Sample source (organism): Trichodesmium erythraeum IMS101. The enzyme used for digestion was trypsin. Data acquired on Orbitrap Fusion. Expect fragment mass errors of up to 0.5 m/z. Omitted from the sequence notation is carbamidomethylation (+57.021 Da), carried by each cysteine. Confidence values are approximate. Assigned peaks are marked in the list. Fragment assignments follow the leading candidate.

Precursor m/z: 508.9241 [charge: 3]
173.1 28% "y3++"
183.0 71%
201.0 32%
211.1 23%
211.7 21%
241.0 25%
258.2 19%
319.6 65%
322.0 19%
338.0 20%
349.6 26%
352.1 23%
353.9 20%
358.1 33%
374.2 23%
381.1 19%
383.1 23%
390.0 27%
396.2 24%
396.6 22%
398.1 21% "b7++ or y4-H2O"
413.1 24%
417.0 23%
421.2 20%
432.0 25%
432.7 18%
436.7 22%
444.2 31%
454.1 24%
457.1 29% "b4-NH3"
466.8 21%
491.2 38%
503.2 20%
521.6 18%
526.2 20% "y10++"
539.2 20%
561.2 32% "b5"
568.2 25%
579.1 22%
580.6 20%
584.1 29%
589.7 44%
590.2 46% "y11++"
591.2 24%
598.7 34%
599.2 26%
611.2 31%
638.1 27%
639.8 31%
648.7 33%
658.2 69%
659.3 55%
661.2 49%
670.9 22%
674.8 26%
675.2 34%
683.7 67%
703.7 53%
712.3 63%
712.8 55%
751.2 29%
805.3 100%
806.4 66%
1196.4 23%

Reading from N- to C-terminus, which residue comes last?
K, that is, lysine.

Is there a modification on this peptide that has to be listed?
Yes, it has oxidation on M7.

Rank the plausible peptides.
EESKSSM[+15.9949]KVSATPK (high, 98%)

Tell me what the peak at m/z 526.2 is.
Ion y10++ is the peak at m/z 526.2: the last 10 residues (SSMKVSATPK), charge 2+.

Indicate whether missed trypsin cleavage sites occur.
2, namely after K4 and K8.